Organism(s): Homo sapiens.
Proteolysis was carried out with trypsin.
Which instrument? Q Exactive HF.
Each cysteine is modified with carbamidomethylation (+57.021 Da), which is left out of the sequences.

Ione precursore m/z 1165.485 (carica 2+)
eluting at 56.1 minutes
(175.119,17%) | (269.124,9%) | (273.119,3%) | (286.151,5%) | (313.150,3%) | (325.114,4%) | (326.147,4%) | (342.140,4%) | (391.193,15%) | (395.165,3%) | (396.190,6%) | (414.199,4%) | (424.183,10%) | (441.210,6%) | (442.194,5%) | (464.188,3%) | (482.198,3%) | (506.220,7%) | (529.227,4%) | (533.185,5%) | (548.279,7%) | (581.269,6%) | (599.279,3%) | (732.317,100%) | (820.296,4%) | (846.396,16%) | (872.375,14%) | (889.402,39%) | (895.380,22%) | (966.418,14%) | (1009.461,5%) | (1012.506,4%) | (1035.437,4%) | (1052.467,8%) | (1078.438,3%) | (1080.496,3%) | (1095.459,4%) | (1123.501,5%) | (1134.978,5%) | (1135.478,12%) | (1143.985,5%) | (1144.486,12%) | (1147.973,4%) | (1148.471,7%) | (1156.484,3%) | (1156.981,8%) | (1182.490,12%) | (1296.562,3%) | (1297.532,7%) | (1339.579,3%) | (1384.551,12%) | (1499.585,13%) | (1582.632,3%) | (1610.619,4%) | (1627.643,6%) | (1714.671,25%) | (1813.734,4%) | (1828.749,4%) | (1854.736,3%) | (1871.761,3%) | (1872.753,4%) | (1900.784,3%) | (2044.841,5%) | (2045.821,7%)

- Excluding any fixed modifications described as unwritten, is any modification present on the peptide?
  Yes (citrullination on R1).

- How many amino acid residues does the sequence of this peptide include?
  A total of 21 residues.

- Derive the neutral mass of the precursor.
  2328.955 Da, obtained as 2 × (m/z − 1.00728).

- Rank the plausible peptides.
  R[+0.9840]QGSSVSQDSDSEAYPEDSER
ID confidence: very high, 99%

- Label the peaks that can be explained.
  175.119 = y1; 269.124 = b2-NH3; 273.119 = internal-QGS; 286.151 = b2; 326.147 = b3-NH3; 391.193 = y3; 506.220 = y4; 599.279 = b6-NH3; 732.317 = y6; 895.380 = y7; 966.418 = y8; 1078.438 = b20++; 1095.459 = y9; 1148.471 = b11; 1156.484 = p-H2O++; 1156.981 = p-NH3++; 1182.490 = y10; 1297.532 = y11; 1384.551 = y12; 1499.585 = y13; 1610.619 = y14-NH3; 1627.643 = y14; 1714.671 = y15; 1813.734 = y16; 1900.784 = y17; 2044.841 = y19

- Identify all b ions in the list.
  b2, b11 and b20.

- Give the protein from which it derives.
  Filaggrin (FLG, P20930), residues 3858 to 3878.

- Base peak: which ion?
  The signal at m/z 732.317 is annotated y6: the last 6 residues (PEDSER), charge 1+.